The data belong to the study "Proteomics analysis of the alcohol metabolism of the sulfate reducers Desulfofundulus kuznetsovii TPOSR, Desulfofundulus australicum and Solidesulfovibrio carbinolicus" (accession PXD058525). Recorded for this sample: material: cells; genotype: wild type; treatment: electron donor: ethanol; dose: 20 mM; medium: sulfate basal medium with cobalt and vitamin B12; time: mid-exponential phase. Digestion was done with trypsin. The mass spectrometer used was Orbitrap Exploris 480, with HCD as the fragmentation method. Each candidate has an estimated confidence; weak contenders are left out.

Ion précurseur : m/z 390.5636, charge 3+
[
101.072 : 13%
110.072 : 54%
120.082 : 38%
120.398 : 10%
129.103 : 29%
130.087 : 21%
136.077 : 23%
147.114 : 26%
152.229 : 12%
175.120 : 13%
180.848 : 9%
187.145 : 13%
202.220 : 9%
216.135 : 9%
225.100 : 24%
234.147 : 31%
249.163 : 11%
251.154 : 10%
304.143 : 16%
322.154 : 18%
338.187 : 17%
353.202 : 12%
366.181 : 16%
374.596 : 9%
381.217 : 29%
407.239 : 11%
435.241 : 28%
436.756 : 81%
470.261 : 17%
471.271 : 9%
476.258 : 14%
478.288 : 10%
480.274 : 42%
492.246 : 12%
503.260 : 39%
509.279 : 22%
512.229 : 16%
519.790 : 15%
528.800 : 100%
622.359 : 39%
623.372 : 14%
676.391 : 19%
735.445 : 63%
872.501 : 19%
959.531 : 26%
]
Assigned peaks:
- y(1) +K, 147.11
- y(2) +S, 234.15
- y(3) +F, 381.22
- y(4) +Q, 509.28
- y(5) +L, 622.36
- y(6) +L, 735.45
- y(7) +H, 872.50
- y(7)²⁺, 436.76
- y(8) +S, 959.53
- y(8)²⁺, 480.27
- y(9)²⁺ +P, 528.80
- b(4), 435.24
- y(1)-H2O, 129.10
- y(1)-NH3, 130.09
- y(2)-H2O, 216.14
- y(4)-NH3, 492.25
- y(8)-H2O²⁺, 471.27
- y(9)-H2O²⁺, 519.79
- int SH, 225.10
- int HL, 251.15
- int PSH-H2O, 304.14
- int PSH, 322.15
- int SHL, 338.19
- int LQFS, 476.26
- Q immonium, 101.07
- H immonium, 110.07
- F immonium, 120.08
Match: LPSHLLQFSK
Reliability: confident
Formula: C55H88N14O14
Calculated monoisotopic mass: 1168.6604 Da
Error: +7.3 ppm
Intensity explained: 75%
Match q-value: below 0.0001
Source protein: Pre-heme d1 synthase (ahbC, A0A4V0YR99)
Position in protein: 27-36
Neutral mass: 1168.669 Da
Order not fixed by the main ion series: none